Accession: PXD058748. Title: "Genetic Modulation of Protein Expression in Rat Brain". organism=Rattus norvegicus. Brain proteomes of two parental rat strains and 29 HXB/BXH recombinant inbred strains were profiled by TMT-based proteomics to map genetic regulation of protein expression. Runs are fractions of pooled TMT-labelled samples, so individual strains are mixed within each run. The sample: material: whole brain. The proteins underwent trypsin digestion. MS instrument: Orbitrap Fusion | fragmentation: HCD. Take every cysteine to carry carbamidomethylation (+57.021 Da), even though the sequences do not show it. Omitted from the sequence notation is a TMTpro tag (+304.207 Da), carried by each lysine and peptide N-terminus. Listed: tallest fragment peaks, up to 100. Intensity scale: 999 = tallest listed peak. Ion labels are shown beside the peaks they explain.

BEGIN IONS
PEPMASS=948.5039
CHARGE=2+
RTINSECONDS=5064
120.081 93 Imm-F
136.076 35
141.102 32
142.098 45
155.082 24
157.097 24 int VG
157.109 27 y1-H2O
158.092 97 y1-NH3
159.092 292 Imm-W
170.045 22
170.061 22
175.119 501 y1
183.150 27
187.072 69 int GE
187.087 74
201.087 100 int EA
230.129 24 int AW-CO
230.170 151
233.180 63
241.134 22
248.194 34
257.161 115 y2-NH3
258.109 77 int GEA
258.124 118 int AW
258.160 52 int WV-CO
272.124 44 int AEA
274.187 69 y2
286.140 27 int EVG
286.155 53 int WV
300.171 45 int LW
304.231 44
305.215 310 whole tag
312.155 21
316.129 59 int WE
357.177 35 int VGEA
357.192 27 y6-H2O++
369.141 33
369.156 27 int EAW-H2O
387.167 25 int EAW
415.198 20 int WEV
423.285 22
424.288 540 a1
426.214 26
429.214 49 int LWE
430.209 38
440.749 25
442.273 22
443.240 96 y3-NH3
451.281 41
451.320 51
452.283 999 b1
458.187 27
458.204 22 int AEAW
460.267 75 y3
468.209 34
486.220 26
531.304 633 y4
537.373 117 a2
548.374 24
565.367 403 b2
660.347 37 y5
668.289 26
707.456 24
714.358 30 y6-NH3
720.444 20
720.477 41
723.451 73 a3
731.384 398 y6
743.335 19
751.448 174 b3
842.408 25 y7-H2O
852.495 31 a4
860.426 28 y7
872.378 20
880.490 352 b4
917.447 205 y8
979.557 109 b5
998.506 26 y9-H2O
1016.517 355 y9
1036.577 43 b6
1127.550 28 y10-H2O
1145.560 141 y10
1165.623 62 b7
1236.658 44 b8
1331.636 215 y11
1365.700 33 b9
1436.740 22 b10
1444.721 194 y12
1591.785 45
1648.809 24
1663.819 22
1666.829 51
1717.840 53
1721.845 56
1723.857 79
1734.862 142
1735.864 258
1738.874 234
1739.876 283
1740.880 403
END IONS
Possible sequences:
* FLWEVGEAEAWVR, high, 99%
PTMs: only the fixed ones | Molecular formula: C84[13C]7H131N19[15N]2O23 | Calculated monoisotopic mass: 1894.9902 Da | Error: +1.6 ppm | Cleavages seen: 12 of 12 | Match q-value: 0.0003 | Organism: Rattus norvegicus | Observed mass: 1894.993 Da